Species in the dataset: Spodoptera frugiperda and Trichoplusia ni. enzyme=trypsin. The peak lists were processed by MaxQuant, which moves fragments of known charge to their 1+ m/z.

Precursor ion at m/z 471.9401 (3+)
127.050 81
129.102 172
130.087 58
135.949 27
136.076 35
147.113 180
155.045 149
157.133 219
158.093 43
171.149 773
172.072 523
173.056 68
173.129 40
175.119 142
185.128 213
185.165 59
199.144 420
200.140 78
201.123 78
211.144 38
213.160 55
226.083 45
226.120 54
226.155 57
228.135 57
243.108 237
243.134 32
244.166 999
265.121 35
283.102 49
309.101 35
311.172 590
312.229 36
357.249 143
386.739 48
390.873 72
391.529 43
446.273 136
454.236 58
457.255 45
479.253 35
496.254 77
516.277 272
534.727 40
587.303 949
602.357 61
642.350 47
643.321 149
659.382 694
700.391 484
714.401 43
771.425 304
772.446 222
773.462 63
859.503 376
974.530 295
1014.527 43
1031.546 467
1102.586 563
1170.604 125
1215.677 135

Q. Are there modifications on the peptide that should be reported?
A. Yes, modified as follows: deamidation on N6.

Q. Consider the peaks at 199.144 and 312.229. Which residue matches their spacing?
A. The peaks are 113.085 apart, matching leucine or isoleucine (L/I) with residue mass 113.084.

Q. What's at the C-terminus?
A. Lysine, symbol K.

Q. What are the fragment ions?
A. y1 +K (147.113) | y4 +GNK (446.273) | y6 +GV (602.357) | y7 +G (659.382) | y8^2 +L (386.739) | y9 +S (859.503) | y10 +N(deam) (974.530) | y11 +G (1031.546) | y11^2 (516.277) | y12 +A (1102.586) | y13 +L (1215.677) | b2 +VV (199.144) | b3 +L (312.229) | b7 (642.350) | y1-H2O (129.102) | y1-NH3 (130.087) | y10-NH3^2 (479.253) | y11-NH3 (1014.527) | a2 (171.149) | int(LGG) (228.135)

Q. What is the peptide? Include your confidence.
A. VVLAGN(deam)SLGGVGNKK (confidence 98%)

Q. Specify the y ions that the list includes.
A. y1, y4, y6, y7, y8, y9, y10, y11, y12 and y13.

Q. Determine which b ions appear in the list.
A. b2, b3 and b7.